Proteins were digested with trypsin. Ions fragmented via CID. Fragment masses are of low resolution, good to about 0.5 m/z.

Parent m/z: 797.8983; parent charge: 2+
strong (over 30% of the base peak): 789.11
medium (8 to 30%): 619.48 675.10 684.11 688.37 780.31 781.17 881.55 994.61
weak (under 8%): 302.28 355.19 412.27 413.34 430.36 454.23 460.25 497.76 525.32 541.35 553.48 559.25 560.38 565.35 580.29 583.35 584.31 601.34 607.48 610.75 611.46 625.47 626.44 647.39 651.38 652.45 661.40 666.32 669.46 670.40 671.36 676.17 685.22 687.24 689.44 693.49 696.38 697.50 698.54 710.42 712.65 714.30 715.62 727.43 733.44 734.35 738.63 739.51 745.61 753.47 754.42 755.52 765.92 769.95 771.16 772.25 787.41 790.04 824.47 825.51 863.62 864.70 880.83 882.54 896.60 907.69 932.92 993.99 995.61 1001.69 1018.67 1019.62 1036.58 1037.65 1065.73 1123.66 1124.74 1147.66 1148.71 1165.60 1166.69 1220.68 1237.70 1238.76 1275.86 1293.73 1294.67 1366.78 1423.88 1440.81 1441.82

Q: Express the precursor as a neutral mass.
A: 1593.782 Da. Working: subtract the proton mass 1.00728 from the m/z, then multiply by 2.

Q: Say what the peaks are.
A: 302.28 (y2+), 412.27 (y3-H2O+), 541.35 (y4-H2O+), 559.25 (y4+), 560.38 (y4+ isotope), 601.34 (b5+), 619.48 (y10++), 670.40 (y5-H2O+), 675.10 (y11-H2O++), 684.11 (y11++), 688.37 (y5+), 689.44 (y5+ isotope), 733.44 (y12++), 789.11 (parent-H2O++), 824.47 (y6+), 825.51 (y6+ isotope), 881.55 (y7+), 882.54 (y7+ isotope), 994.61 (y8+), 995.61 (y8+ isotope), 1036.58 (b9+), 1037.65 (b9+ isotope), 1123.66 (y9+), 1124.74 (y9+ isotope), 1147.66 (b10-H2O+), 1148.71 (b10-H2O+ isotope), 1165.60 (b10+), 1166.69 (b10+ isotope), 1237.70 (y10+), 1238.76 (y10+ isotope), 1293.73 (b11+), 1294.67 (b11+ isotope), 1440.81 (b12+), 1441.82 (b12+ isotope)

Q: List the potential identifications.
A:
  EVENELGK(+8.01)EEQFK(+8.01) | 99%

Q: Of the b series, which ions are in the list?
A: b5, b9, b10, b11 and b12.

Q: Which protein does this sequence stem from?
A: Oligopeptidase F (NWMN_0870, A0A0H3KBV6), residues 37 to 49.

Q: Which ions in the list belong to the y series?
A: y2, y4, y5, y6, y7, y8, y9, y10, y11 and y12.

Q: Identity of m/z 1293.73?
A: The identity of the m/z 1293.73 peak is b11+: the first 11 residues (EVENELGKEEQ), charge 1+.